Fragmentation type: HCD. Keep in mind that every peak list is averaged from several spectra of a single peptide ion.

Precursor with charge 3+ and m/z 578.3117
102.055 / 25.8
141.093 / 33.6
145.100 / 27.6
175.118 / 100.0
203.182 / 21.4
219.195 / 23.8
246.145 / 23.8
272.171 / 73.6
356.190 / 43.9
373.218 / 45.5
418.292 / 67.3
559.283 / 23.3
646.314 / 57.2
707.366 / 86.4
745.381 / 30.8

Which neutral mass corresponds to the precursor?
Neutral mass = 3 × (m/z − 1.00728) = 1731.913 Da.

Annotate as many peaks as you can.
mz,ion
175.118,y1 +R
373.218,y3 +PT
559.283,y5 +GE
646.314,y6 +S
745.381,y7 +V
418.292,b1 +[iTRAQ8plex]-L
707.366,b3 +C[Carbamidomethyl]E
356.190,y3-NH3
102.055,imm. E

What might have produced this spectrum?
[iTRAQ8plex]-LC[Carbamidomethyl]EPALVSGEPTR
Posterior probability: 99%
Close rivals: -

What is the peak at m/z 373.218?
The ion y3 accounts for m/z 373.218: the last 3 residues (PTR), charge 1+.